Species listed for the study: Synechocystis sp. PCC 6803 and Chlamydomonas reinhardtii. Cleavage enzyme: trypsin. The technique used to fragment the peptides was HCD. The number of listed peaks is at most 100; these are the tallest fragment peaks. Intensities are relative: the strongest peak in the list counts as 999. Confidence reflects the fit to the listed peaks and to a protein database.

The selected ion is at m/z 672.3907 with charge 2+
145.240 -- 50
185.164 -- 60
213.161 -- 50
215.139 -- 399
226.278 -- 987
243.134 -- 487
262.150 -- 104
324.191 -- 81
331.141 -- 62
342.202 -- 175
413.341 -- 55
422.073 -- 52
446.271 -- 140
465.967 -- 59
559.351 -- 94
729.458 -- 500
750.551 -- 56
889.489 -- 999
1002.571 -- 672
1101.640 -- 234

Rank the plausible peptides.
ELVIC(cam)GLLLASR
Match confidence: 0.99

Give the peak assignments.
262.15 -> y2 | 446.27 -> y4 | 559.35 -> y5 | 729.46 -> y7 | 889.49 -> y8 | 1002.57 -> y9 | 1101.64 -> y10 | 243.13 -> b2 | 342.20 -> b3 | 324.19 -> b3-H2O | 215.14 -> a2 | 185.16 -> int(LV-CO) | 213.16 -> int(LV) | 331.14 -> int(IC(cam)G)

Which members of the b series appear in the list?
b2 and b3.